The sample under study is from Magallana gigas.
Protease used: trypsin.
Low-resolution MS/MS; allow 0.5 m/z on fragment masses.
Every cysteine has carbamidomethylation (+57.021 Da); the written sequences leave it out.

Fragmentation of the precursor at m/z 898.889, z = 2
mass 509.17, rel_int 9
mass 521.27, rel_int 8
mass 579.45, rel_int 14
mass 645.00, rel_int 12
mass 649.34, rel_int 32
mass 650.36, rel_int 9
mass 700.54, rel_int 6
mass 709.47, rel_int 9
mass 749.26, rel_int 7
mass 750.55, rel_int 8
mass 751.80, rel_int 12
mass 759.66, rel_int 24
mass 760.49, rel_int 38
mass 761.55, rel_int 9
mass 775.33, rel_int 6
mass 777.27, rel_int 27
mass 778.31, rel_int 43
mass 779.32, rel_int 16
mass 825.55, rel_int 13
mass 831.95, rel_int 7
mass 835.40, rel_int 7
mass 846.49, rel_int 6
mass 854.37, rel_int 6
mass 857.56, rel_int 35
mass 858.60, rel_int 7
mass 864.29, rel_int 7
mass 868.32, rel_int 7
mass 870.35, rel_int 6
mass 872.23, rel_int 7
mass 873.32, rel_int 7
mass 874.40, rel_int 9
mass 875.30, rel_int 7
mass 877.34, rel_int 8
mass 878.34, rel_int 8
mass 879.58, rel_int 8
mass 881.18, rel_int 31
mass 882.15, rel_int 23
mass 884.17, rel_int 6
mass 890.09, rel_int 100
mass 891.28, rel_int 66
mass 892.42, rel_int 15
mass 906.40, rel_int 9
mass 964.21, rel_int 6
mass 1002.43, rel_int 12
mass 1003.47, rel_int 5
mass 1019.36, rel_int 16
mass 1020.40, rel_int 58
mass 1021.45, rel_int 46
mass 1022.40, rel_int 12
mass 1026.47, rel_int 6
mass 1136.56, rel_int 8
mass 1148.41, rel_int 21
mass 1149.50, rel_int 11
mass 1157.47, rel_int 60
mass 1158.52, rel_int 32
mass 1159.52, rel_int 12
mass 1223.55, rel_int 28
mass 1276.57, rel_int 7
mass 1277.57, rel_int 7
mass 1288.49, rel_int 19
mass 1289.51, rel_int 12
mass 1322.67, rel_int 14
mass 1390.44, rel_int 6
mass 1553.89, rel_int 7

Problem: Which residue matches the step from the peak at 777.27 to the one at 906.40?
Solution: Observed difference: 129.13. Matching residue: glutamate (E). Residue mass: 129.04.

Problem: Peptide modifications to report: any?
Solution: No modification to report.

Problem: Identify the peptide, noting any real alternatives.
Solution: FMTEMHELEQNTMR - confident, 99%

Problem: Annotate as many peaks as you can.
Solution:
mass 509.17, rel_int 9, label b4
mass 521.27, rel_int 8, label y4
mass 579.45, rel_int 14, label y9++
mass 645.00, rel_int 12, label y10++
mass 649.34, rel_int 32, label y5
mass 650.36, rel_int 9, label y5 isotope
mass 700.54, rel_int 6, label ?
mass 709.47, rel_int 9, label y11++
mass 749.26, rel_int 7, label a6
mass 750.55, rel_int 8, label ?
mass 751.80, rel_int 12, label ?
mass 759.66, rel_int 24, label ?
mass 760.49, rel_int 38, label ?
mass 761.55, rel_int 9, label ?
mass 775.33, rel_int 6, label ?
mass 777.27, rel_int 27, label b6
mass 778.31, rel_int 43, label y6
mass 779.32, rel_int 16, label y6 isotope
mass 825.55, rel_int 13, label y13++
mass 831.95, rel_int 7, label ?
mass 835.40, rel_int 7, label ?
mass 846.49, rel_int 6, label ?
mass 854.37, rel_int 6, label ?
mass 857.56, rel_int 35, label ?
mass 858.60, rel_int 7, label ?
mass 864.29, rel_int 7, label ?
mass 868.32, rel_int 7, label ?
mass 870.35, rel_int 6, label ?
mass 872.23, rel_int 7, label ?
mass 873.32, rel_int 7, label y7-H2O
mass 874.40, rel_int 9, label y7-NH3
mass 875.30, rel_int 7, label ?
mass 877.34, rel_int 8, label ?
mass 878.34, rel_int 8, label ?
mass 879.58, rel_int 8, label ?
mass 881.18, rel_int 31, label ?
mass 882.15, rel_int 23, label ?
mass 884.17, rel_int 6, label ?
mass 890.09, rel_int 100, label precursor-H2O++
mass 891.28, rel_int 66, label ?
mass 892.42, rel_int 15, label ?
mass 906.40, rel_int 9, label b7
mass 964.21, rel_int 6, label ?
mass 1002.43, rel_int 12, label y8-H2O
mass 1003.47, rel_int 5, label ?
mass 1019.36, rel_int 16, label b8
mass 1020.40, rel_int 58, label y8
mass 1021.45, rel_int 46, label y8 isotope
mass 1022.40, rel_int 12, label ?
mass 1026.47, rel_int 6, label ?
mass 1136.56, rel_int 8, label ?
mass 1148.41, rel_int 21, label b9
mass 1149.50, rel_int 11, label b9 isotope
mass 1157.47, rel_int 60, label y9
mass 1158.52, rel_int 32, label y9 isotope
mass 1159.52, rel_int 12, label ?
mass 1223.55, rel_int 28, label ?
mass 1276.57, rel_int 7, label b10
mass 1277.57, rel_int 7, label ?
mass 1288.49, rel_int 19, label y10
mass 1289.51, rel_int 12, label y10 isotope
mass 1322.67, rel_int 14, label ?
mass 1390.44, rel_int 6, label b11
mass 1553.89, rel_int 7, label ?

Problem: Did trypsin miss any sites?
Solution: Count: 0.

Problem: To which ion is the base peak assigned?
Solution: The peak at m/z 890.09 is assigned to precursor-H2O++, which represents the whole peptide after loss of water.

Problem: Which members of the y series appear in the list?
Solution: y4, y5, y6, y8, y9, y10, y11 and y13.

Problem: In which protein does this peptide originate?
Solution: Sema domain-containing protein (A0A8W8LTF4), residues 1242 to 1255.